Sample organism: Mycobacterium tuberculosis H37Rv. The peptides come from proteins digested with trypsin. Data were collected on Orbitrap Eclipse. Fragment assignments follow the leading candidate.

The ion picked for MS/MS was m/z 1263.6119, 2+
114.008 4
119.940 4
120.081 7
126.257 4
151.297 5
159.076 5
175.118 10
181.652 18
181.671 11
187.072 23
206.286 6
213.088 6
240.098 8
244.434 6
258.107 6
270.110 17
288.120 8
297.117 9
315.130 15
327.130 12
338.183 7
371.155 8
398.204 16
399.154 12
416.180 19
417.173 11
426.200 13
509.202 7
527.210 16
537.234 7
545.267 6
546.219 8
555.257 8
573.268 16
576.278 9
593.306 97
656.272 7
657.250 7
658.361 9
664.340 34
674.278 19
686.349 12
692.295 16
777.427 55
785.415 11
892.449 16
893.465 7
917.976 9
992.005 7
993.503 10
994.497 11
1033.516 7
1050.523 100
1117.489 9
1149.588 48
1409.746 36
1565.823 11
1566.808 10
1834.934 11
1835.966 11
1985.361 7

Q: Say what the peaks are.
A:
- 175.118: y1 +R
- 338.183: y2 +Y
- 593.306: y5 +PGT
- 664.340: y6 +A
- 777.427: y7 +I
- 892.449: y8 +D
- 993.503: y9 +T
- 1050.523: y10 +G
- 1149.588: y11 +V
- 1409.746: y13 +FL
- 1565.823: y15 +GV
- 1834.934: y18 +PGD
- 917.976: y18 2+
- 288.120: b3 +ETG
- 692.295: b6 +EQF
- 1117.489: b11
- 576.278: y5-NH3
- 213.088: b2-H2O
- 270.110: b3-H2O
- 399.154: b4-H2O
- 527.210: b5-H2O
- 674.278: b6-H2O
- 159.076: internal TG
- 187.072: internal GE
- 240.098: internal EQ-H2O
- 258.107: internal EQ
- 315.130: internal GEQ
- 327.130: internal PGDG
- 416.180: internal TGEQ
- 426.200: internal PGDGV
- 573.268: internal PGDGVF
- 120.081: imm(F)
- 994.497: y9 M+1

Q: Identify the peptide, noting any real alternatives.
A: ETGEQFPGDGVFLVGTDIAPGTYR
P(correct): 99%
Other possibilities: none in contention

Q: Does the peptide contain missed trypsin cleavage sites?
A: No missed cleavages.